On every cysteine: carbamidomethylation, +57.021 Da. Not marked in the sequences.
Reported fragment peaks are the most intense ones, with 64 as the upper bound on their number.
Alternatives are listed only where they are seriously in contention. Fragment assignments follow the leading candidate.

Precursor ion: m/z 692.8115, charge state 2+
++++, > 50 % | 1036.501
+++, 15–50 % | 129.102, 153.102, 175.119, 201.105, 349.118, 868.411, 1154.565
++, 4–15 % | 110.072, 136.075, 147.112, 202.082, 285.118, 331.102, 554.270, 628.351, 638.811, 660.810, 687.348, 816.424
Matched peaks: y1 147.11 | y7 868.41 | y9 1036.50 | b2 202.08 | b3 349.12 | y1-H2O 129.10 | b3-CH4SO 285.12 | b3-H2O 331.10 | precursor-CH4SO 2+ 660.81 | Imm-Y 136.08
Candidate peptides:
* NSM(+15.99)PASSYQQQK, 90%
Modifications: oxidation on M3; Elemental formula: C56H89N17O22S; Calculated monoisotopic mass: 1383.6089 Da; Precursor error: -0.3 ppm; Intensity explained: 60%; Cleavages seen: 4 of 11; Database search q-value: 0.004; Precursor neutral mass: 1383.608 Da; Order taken from the database: N1-S2, P4-A5, S6-Q11

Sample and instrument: The sample analysed here came from Nasonia vitripennis. The digest was prepared with trypsin. Instrument of acquisition: Q Exactive HF.